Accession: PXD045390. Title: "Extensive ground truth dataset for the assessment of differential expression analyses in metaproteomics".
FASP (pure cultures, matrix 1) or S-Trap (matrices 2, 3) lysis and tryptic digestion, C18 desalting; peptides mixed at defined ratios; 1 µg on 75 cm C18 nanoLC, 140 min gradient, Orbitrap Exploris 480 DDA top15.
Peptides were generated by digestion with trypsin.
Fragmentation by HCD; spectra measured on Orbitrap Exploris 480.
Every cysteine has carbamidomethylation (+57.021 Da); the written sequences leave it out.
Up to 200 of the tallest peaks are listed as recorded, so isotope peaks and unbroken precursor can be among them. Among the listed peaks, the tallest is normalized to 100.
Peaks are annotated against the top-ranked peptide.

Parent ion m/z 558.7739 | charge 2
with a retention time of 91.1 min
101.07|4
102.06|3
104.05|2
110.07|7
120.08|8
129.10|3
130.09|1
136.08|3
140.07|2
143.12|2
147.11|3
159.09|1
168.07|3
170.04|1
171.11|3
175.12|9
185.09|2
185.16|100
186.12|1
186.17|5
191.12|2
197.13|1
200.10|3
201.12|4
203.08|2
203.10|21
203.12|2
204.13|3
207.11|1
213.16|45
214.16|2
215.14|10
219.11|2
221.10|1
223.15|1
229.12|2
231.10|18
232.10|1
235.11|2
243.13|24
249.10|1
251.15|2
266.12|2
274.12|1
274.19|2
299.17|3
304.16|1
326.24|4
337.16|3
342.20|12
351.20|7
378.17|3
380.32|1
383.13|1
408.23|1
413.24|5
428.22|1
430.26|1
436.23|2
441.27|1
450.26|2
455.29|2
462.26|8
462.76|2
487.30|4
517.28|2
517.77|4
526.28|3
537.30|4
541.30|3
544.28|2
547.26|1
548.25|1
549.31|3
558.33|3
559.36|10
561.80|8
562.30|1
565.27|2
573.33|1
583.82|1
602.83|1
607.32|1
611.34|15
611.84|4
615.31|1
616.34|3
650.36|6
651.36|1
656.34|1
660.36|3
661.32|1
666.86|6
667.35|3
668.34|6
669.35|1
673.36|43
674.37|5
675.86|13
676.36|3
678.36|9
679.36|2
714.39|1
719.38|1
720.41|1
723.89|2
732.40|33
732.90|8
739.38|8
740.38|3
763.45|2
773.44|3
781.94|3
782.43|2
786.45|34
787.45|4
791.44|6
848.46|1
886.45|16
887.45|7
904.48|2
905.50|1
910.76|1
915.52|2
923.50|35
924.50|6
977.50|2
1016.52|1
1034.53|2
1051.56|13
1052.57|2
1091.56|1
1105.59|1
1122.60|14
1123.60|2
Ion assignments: 147.11 y1 +K, 204.13 y2 +G, 351.20 y3 +F, 668.34 y6 +MSV, 739.38 y7 +A, 886.45 y8 +F, 231.10 b2 +TE, 378.17 b3 +F, 129.10 y1-H2O, 130.09 y1-NH3, 186.12 y2-H2O, 203.10 a2, 102.06 Imm-E, 104.05 Imm-M, 120.08 Imm-F, 232.10 b2 M+1, 669.35 y6 M+1, 740.38 y7 M+1, 887.45 y8 M+1
Peptide: TEFAMSVFGK (prob. 90%)
Molecular formula: C51H77N11O15S
Mass error: +1.0 ppm
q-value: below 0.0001
Likely co-fragmented peptide: LVLEVAQHLGENVVR (3+), giving 175.12 y1, 213.16 b2, 274.19 y2, 326.24 b3, 455.29 b4, 487.30 y4, 616.34 y5, 673.36 y6, 786.45 y7, 923.50 y8, 1051.56 y9, 1122.60 y10